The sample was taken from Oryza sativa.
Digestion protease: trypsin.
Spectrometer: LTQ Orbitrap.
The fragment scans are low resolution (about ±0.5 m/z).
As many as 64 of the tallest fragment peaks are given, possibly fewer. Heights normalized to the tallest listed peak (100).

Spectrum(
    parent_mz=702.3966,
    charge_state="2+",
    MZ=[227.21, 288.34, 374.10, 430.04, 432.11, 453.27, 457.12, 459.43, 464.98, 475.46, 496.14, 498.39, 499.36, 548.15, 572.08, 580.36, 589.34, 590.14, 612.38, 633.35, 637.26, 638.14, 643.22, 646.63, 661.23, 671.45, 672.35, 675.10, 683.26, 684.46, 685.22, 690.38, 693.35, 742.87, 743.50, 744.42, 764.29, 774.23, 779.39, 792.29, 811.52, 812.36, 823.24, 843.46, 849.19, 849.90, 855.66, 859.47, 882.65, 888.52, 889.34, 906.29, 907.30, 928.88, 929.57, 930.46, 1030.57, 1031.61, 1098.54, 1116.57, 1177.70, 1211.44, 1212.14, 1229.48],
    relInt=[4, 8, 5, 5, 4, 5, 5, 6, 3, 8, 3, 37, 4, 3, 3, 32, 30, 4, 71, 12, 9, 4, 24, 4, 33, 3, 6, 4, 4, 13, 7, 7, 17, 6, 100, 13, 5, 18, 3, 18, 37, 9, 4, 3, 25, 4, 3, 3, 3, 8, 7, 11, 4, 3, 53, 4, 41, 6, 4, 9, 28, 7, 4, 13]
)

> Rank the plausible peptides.
LLFTWMNPLLR
How sure: secure
Could also be: none

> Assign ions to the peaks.
288.34 y2, 498.39 y4, 612.38 y5, 743.50 y6, 929.57 y7, 1030.57 y8, 1177.70 y9, 589.34 y9(2+), 227.21 b2, 374.10 b3, 475.46 b4, 661.23 b5, 792.29 b6, 906.29 b7, 1116.57 b9, 1229.48 b10, 580.36 y9-H2O(2+), 643.22 b5-H2O, 774.23 b6-H2O, 888.52 b7-H2O, 1098.54 b9-H2O, 633.35 a5, 693.35 parent-H2O(2+), 499.36 y4 iso1, 744.42 y6 iso1, 907.30 b7 iso1, 930.46 y7 iso1, 1031.61 y8 iso1

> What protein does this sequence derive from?
ABC transporter C family member 13 (Os05g0196100, A0A0P0WJ59), residues 238 to 248 (shared; other genes: 1).

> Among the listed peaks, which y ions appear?
y2, y4, y5, y6, y7, y8 and y9.

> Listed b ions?
b2, b3, b4, b5, b6, b7, b9 and b10.